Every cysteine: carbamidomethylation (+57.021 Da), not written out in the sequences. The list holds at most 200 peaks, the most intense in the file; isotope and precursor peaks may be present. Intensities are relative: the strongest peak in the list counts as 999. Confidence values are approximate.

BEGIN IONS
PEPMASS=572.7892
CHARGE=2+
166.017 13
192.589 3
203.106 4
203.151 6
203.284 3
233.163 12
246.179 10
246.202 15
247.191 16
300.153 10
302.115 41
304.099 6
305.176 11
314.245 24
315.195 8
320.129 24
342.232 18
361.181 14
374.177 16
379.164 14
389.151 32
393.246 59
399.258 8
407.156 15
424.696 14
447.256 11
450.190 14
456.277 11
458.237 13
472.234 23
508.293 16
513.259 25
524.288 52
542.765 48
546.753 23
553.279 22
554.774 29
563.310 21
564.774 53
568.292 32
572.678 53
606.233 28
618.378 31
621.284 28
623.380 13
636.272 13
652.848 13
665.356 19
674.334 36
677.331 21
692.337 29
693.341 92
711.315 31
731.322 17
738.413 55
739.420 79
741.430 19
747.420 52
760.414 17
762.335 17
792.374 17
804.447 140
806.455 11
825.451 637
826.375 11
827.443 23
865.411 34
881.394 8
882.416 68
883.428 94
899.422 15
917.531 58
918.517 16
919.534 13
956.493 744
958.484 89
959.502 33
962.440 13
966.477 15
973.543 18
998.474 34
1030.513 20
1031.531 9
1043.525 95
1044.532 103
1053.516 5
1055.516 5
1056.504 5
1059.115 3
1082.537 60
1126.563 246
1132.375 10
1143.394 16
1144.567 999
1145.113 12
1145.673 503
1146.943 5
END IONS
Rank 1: TSMSK(+86.04)MFVK
Reliability: strong, 90%
Other contenders: none close
Calculated monoisotopic mass: 1143.5668 Da
Mass error: -2.6 ppm
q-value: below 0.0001
From protein: Sarcoplasmic/endoplasmic reticulum calcium ATPase 2 (Atp2a2, O55143)
Taxon: Mus musculus
Observed mass: 1143.564 Da
Assignments:
246.179 y2+
302.115 b3-H2O+
320.129 b3+
379.164 a4+
389.151 b4-H2O+
393.246 y3+
407.156 b4+
513.259 y8-H2O++
524.288 y4+
621.284 b5+
738.413 y5+
825.451 y6+
881.394 b7-H2O+
956.493 y7+
998.474 b8+
1043.525 y8+
1044.532 y8+ 13C
1144.567 parent+

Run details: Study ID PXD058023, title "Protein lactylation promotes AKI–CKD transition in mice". In terms of species, the sample is from Mus musculus. Sample conditions: material: kidney. The protein sample was treated with trypsin for digestion. Recorded on timsTOF Pro. Note that fragments of known charge are reported as if singly charged.